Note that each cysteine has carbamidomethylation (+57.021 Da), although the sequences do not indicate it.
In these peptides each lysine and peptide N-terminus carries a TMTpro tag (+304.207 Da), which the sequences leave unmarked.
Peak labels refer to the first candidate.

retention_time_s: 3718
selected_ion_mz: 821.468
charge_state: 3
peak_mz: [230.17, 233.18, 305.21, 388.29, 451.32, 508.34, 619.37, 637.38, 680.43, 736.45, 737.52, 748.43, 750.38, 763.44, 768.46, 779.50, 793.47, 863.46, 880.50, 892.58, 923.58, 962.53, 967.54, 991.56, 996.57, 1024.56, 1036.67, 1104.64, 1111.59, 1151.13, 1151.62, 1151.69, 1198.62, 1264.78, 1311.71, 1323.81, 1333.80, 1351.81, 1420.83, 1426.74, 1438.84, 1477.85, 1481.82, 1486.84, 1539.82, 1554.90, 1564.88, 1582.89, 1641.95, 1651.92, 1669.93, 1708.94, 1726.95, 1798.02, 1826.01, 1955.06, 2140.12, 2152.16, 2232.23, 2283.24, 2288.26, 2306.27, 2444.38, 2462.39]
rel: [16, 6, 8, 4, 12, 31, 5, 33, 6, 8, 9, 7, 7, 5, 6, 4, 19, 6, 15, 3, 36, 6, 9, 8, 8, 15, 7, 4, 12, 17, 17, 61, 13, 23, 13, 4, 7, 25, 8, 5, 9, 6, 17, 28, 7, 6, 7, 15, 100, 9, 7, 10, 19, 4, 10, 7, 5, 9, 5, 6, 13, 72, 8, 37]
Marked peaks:
305.21	cleaved tag
451.32	y1
508.34	y2
619.37	y3-H2O
637.38	y3
736.45	y4
737.52	b1
748.43	b9²⁺
793.47	y5
880.50	y6
923.58	b3
967.54	y7
1024.56	y8
1036.67	b4
1111.59	y9
1151.69	b5
1198.62	y10
1264.78	b6
1311.71	y11
1323.81	a7
1333.80	b7-H2O
1351.81	b7
1420.83	b8-H2O
1426.74	y12
1438.84	b8
1477.85	b9-H2O
1539.82	y13
1554.90	a10
1564.88	b10-H2O
1582.89	b10
1651.92	b11-H2O
1669.93	b11
1708.94	b12-H2O
1726.95	b12
1798.02	a13
1826.01	b13
1955.06	b14
2462.39	parent
Match: KADIDLSSGSSGVEGK
Match confidence: 99%
Competing matches: -
Modifications: only the fixed ones
Calculated monoisotopic mass: 2461.3846 Da
Share of listed intensity explained: 58%
Protein: ubiquitinyl hydrolase 1 (Otud4, A0ABK0LA32)
Stretches of unproven order: A2-D3
Probable second peptide in the scan: DCAVIVTQK (2+, m/z 821.48): y3 680.43, b4 750.38, y4 779.50, b5 863.46, y5 892.58, b6 962.53

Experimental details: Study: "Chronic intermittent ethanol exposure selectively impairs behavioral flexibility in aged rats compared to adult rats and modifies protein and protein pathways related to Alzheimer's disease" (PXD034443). Material from Rattus norvegicus was analysed. The sample: material: hippocampus; time: young adult (8 weeks old at start); tmt mix: ethanol gavage and water gavage rats; fraction: 3. Digested with trypsin. What were the spectra measured on? Q Exactive HF.